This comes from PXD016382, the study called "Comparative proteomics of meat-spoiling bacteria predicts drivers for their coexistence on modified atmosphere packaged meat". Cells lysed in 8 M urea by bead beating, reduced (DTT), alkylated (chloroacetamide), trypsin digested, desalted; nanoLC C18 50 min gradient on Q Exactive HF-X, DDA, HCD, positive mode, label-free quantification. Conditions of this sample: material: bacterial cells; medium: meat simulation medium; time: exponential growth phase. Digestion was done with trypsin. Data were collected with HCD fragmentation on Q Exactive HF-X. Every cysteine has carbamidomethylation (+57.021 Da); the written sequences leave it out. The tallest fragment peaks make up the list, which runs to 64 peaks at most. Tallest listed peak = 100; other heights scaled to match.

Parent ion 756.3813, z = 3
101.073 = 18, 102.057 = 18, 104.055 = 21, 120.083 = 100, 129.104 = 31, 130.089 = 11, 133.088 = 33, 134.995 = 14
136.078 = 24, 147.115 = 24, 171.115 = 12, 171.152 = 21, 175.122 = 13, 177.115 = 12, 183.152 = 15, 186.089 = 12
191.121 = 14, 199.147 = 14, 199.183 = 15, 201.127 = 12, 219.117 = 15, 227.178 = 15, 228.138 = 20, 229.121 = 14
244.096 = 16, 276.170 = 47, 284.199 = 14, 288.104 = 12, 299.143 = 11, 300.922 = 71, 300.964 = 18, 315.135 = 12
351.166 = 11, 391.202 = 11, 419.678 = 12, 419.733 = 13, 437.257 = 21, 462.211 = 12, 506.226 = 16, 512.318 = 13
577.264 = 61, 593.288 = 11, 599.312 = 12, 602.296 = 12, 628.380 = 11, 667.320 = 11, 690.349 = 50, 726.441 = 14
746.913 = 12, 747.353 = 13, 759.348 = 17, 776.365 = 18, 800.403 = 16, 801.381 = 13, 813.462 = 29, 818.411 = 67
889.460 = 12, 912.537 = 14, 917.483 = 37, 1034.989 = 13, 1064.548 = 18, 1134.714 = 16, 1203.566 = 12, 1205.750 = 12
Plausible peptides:
* QTLNDFGIANEFVQIADDTR [strong]
Mods: none
Precursor mass error: +15.6 ppm
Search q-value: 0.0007
What each peak is:
101.073: a1
102.057: imm E
120.083: imm F
175.122: y1
276.170: y2
315.135: int. ANE
391.202: y3
506.226: y4
577.264: y5
690.349: y6
776.365: b7
800.403: y7-H2O
801.381: y7-NH3
818.411: y7
917.483: y8
1064.548: y9
1203.566: b11